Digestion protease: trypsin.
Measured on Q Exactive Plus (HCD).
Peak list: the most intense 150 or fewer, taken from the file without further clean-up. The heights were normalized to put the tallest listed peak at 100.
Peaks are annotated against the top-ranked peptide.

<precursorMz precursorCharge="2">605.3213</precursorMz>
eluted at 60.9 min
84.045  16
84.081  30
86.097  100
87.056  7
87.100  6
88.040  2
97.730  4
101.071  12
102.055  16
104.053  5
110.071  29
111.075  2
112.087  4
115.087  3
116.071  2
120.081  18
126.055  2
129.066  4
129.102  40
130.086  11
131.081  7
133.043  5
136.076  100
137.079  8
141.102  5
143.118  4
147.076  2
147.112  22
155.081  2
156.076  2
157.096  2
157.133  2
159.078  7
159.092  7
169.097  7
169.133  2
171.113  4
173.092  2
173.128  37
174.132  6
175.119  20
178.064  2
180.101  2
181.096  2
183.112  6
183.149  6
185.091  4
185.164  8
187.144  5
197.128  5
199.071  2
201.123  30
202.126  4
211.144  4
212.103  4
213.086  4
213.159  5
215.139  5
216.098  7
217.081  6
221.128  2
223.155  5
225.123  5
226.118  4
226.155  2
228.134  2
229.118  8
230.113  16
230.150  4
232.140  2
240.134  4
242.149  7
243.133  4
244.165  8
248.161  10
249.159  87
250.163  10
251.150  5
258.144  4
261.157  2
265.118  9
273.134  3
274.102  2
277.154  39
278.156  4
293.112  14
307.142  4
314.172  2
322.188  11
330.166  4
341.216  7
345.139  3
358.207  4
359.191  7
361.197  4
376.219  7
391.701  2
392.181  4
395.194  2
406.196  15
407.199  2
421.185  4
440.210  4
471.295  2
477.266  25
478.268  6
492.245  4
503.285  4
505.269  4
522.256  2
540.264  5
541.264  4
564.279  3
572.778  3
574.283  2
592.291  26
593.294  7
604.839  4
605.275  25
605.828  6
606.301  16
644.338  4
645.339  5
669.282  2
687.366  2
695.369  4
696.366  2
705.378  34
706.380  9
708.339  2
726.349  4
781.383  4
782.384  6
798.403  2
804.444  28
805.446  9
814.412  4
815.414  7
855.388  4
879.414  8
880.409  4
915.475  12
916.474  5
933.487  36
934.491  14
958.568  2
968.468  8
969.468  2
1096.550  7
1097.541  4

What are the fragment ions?
y1+ +K 147.11 | y2+ +T 248.16 | y3+ +Q 376.22 | y4+ +T 477.27 | y5+ +D 592.29 | y6+ +I 705.38 | y7+ +V 804.44 | y8+ +E 933.49 | y9+ +Y 1096.55 | b2+ +LY 277.15 | b3+ +E 406.20 | b4+ +V 505.27 | y1-H2O+ 129.10 | y1-NH3+ 130.09 | y2-H2O+ 230.15 | y3-H2O+ 358.21 | y3-NH3+ 359.19 | y5-H2O+ 574.28 | y6-H2O+ 687.37 | y8-H2O+ 915.48 | y9-NH3++ 540.26 | a2+ 249.16 | int VI-CO 185.16 | int DT-H2O 199.07 | int EV-CO 201.12 | int TQ-H2O 212.10 | int VI 213.16 | int DT 217.08 | int EV 229.12 | int TQ 230.11 | int YE-CO 265.12 | int YE 293.11 | int IDT 330.17 | int DTQ 345.14 | int YEV 392.18 | Imm-E-H2O 84.05 | Imm-K-NH3 84.08 | Imm-L/I 86.10 | Imm-D 88.04 | Imm-Q 101.07 | Imm-E 102.06 | Imm-Y 136.08 | Imm-L/I M+1 87.10 | Imm-Y M+1 137.08 | int EV-CO M+1 202.13 | a2+ M+1 250.16 | b2+ M+1 278.16 | b3+ M+1 407.20 | y4+ M+1 478.27 | y5+ M+1 593.29 | y6+ M+1 706.38 | y7+ M+1 805.45 | y8-H2O+ M+1 916.47 | y8+ M+1 934.49

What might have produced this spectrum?
LYEVIDTQTK, probability 0.99